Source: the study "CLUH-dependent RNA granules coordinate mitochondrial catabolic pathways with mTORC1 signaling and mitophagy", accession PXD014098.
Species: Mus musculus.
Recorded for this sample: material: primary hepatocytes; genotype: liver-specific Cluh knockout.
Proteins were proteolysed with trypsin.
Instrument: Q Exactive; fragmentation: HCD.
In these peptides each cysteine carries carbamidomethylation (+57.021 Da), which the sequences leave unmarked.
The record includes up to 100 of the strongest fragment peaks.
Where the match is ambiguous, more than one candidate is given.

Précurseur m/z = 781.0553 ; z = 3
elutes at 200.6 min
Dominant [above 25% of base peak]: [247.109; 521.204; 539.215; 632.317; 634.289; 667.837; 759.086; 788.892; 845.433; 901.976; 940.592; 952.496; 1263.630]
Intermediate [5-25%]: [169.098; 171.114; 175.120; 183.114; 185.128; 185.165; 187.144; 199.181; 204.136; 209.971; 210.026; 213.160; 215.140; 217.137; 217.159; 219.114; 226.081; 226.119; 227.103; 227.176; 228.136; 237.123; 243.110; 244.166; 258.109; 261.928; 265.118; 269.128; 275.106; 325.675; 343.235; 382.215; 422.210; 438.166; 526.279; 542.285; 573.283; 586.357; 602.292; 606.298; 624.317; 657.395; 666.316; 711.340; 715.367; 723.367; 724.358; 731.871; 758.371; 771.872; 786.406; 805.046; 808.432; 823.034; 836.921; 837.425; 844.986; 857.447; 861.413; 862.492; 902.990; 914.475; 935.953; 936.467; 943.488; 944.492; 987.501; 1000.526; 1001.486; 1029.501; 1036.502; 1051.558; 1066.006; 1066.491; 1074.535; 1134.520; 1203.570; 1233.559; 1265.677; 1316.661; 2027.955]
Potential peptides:
1) [Gln->pyro-Glu]-QYYTLLNQAPDMLHRFYGK (confidence 0.99)
Mods: cyclisation to pyroglutamate on the N-terminus; Monoisotopic mass: 2340.1361 Da; Precursor error: +3.4 ppm; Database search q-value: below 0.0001; Source protein: Ras GTPase-activating protein-binding protein 1 (G3bp1, P97855); Location: 18-36; Organism: Mus musculus
Peak identities: internal-AP at 169.10, internal-TL-CO at 187.14, internal-LL-CO at 199.18, y2 at 204.14, internal-TL at 215.14, internal-LL at 227.18, internal-LN at 228.14, internal-YT-CO at 237.12, internal-NQ at 243.11, a2 at 247.11, internal-YT at 265.12, b2 at 275.11, b3 at 438.17, b4-H2O at 521.20, y8++ at 526.28, b4 at 539.22, y10++ at 632.32, b5-H2O at 634.29, y11++ at 667.84, y12-NH3++ at 723.37, y12++ at 731.87, y13++ at 788.89, y14-NH3++ at 836.92, y14-NH3++ 13C at 837.43, y14++ at 845.43, b7-H2O at 861.41, y15++ at 901.98, y16-H2O++ at 943.49, y16++ at 952.50, y8 at 1051.56, y10 at 1263.63, y11-H2O at 1316.66